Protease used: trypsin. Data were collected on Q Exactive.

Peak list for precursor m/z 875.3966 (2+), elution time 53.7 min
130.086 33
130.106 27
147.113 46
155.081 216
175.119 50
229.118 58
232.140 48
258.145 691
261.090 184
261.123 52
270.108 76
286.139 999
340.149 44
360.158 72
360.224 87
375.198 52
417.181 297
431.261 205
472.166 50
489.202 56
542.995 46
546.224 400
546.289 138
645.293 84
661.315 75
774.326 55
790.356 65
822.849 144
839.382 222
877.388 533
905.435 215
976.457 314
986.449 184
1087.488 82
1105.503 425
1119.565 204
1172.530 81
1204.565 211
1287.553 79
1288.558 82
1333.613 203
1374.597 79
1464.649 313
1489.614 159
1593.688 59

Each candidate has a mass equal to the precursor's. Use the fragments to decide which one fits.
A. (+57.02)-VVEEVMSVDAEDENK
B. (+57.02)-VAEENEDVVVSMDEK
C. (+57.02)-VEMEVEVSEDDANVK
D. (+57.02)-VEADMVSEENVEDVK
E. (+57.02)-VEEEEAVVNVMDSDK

Answer: C, (+57.02)-VEMEVEVSEDDANVK. The b and y ion matches total 3 for A, 2 for B, 18 for C, 4 for D and 4 for E.

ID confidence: strong
Explained peaks:
y(1)-NH3	130.086
y(1)	147.113
internal EV	229.118
a(2)	258.145
internal EM	261.090
b(2)	286.139
internal MEV	360.158
y(3)	360.224
b(3)	417.181
y(4)	431.261
internal EMEV	489.202
b(4)	546.224
y(5)	546.289
b(5)	645.293
y(6)	661.315
b(6)	774.326
y(7)	790.356
y(8)	877.388
y(9)	976.457
y(10)-H2O	1087.488
y(10)	1105.503
y(11)	1204.565
y(12)	1333.613
y(13)	1464.649
y(14)	1593.688